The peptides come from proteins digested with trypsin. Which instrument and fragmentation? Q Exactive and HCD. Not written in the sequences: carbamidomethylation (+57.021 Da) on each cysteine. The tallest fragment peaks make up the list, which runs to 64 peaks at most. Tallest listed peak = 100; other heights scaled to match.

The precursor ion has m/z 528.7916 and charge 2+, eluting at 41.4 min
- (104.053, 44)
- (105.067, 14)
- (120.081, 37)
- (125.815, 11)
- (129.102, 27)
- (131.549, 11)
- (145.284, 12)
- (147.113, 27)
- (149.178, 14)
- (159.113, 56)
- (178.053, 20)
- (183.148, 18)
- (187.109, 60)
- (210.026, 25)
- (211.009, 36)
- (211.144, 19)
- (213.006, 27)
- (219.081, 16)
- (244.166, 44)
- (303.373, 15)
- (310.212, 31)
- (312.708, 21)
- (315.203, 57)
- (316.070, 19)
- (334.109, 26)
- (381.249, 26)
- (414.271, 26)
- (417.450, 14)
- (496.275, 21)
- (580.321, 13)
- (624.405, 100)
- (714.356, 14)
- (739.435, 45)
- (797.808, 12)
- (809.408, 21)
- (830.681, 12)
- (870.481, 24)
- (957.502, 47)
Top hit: VSMDPIVAPK [99%]
Chemical formula: C47H81N11O14S
Calculated monoisotopic mass: 1055.5685 Da
Precursor mass error: +0.1 ppm
Matched intensity: 67%
Observed mass: 1055.569 Da
Labelled peaks: y6 at 624.405, b2 at 187.109, y3 at 315.203, a2 at 159.113, y9 at 957.502, y7 at 739.435, M immonium at 104.053, y2 at 244.166, internal PIV at 310.212, y1 at 147.113, y1-H2O at 129.102, internal SMD at 334.109, internal PIVA at 381.249, y4 at 414.271, y8 at 870.481, y6 2+ at 312.708, internal PI at 211.144, internal PI-CO at 183.148, internal SM at 219.081